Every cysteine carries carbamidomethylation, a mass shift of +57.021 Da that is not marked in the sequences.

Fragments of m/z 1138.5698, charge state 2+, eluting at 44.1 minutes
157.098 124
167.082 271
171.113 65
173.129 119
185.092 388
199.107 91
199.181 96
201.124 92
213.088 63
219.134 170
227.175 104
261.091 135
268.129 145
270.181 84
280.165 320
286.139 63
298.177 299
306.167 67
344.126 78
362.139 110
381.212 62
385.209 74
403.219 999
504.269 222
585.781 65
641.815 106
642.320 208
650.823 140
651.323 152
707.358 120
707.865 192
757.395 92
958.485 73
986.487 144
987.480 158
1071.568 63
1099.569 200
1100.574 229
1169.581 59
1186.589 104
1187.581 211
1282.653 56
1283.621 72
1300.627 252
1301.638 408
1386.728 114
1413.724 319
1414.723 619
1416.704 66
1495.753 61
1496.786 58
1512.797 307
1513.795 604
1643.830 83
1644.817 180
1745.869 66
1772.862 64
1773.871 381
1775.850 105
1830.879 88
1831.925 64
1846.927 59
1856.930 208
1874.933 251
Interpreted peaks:
ion	m/z
y2 +IS	219.13
y3 +S	306.17
y4 +P	403.22
y5 +T	504.27
b2 +IL	227.18
b8	986.49
b9 +L	1099.57
b10 +S	1186.59
b11 +N	1300.63
b11²⁺	650.82
b12 +I	1413.72
b12²⁺	707.36
b13 +V	1512.80
b14 +M	1643.83
b15 +E	1772.86
y2-H2O	201.12
y4-H2O	385.21
y9-H2O	958.49
b10-NH3	1169.58
b11-NH3	1283.62
b11-H2O²⁺	641.82
b11-NH3²⁺	642.32
b13-NH3	1495.75
a2	199.18
a9	1071.57
int TPS-H2O	268.13
int PSI-H2O	280.17
int TPS	286.14
int PSI	298.18
int MET-H2O	344.13
int MET	362.14
b11²⁺ iso1	651.32
b12²⁺ iso1	707.87
b9 iso1	1100.57
Candidates, best first: {"ILTQMFDHLSNIVMETPSIS": 0.99}
Mods: none; Chemical formula: C100H162N24O32S2; Theoretical neutral mass: 2275.1228 Da; Share of listed intensity explained: 52%; Bonds covered: 12 of 19; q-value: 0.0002; Observed mass: 2275.125 Da; Order taken from the database: T3-H8, I19-S20

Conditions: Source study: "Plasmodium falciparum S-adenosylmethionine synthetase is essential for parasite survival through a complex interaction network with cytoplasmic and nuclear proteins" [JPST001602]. Sample conditions: organism: Plasmodium falciparum; strain: NF54; extract: streptavidin pull-down of biotinylated proteins; method: nanoLC-MS/MS Orbitrap Exploris 480 DDA positive mode. Protease: trypsin. MS2 fragmentation method: HCD.